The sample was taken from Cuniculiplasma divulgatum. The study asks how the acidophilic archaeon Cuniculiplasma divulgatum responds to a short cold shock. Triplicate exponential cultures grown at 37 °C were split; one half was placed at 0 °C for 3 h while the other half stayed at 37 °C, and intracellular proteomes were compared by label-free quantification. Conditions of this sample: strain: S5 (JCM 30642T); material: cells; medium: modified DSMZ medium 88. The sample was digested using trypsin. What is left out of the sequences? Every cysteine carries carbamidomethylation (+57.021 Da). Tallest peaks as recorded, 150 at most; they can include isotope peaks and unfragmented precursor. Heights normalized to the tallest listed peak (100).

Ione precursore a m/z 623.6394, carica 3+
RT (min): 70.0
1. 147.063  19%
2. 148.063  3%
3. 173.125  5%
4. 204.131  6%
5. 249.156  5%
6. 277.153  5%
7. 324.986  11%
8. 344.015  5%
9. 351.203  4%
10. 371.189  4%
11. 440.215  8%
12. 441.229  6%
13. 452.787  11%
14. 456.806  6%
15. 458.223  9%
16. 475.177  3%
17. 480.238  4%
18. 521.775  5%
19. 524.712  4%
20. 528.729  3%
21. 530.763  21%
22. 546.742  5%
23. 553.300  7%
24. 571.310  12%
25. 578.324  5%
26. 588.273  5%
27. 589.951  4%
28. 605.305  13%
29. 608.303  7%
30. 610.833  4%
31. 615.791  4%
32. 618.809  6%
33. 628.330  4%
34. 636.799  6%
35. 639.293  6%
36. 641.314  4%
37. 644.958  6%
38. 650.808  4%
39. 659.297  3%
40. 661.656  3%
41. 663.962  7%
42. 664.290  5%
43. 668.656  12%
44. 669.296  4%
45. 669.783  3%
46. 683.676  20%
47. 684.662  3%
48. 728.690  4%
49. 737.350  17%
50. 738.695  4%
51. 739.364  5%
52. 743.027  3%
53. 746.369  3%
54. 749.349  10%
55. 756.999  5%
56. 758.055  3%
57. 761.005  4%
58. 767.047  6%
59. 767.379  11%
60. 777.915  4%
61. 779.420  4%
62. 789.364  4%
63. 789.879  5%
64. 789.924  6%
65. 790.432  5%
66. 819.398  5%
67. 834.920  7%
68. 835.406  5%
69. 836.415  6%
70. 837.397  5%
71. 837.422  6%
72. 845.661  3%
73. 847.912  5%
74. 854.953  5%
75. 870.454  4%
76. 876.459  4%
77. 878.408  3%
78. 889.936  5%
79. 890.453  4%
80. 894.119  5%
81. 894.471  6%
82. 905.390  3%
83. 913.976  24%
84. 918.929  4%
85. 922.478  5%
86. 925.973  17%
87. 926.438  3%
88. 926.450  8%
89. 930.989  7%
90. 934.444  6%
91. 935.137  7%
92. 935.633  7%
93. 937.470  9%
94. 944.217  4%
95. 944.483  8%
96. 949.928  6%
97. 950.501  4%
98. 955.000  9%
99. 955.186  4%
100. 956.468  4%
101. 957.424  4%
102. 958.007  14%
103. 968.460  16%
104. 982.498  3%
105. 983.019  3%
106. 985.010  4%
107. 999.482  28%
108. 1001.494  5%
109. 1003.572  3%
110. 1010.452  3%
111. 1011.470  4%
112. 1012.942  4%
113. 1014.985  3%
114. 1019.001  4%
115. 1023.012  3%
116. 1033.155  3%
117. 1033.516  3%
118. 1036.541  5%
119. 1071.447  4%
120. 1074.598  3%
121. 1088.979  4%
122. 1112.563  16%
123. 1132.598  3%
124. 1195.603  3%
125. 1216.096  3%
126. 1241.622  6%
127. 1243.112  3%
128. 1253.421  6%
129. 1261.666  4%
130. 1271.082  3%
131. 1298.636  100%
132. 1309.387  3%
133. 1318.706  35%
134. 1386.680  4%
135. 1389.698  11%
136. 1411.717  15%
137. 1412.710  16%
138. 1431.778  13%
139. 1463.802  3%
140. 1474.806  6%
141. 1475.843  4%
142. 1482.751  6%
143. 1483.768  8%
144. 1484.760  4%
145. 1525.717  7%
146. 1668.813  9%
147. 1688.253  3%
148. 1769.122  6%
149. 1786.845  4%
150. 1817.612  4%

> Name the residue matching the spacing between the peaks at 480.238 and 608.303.
gap=128.065; residue=glutamine (Q); residue mass=128.059

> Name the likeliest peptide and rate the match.
SIGEALGELYVEQEFGK (very likely)

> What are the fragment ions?
204.131: y(2), 351.203: y(3), 480.238: y(4), 608.303: y(5), 737.350: y(6), 836.415: y(7), 999.482: y(8), 1112.563: y(9), 1241.622: y(10), 1298.636: y(11), 1411.717: y(12), 1482.751: y(13), 1668.813: y(15), 834.920: y(15)^2, 458.223: b(5), 571.310: b(6), 628.330: b(7), 870.454: b(9), 1033.516: b(10), 1132.598: b(11), 1389.698: b(13), 819.398: y(7)-NH3, 641.314: y(11)-NH3^2, 440.215: b(5)-H2O, 553.300: b(6)-H2O, 739.364: b(8)-H2O, 837.422: y(7) iso1, 1412.710: y(12) iso1

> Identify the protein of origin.
Metalloendopeptidase (CSP5_0149, A0A1N5SAY5), residues 352 to 368 (shared; other genes: 1).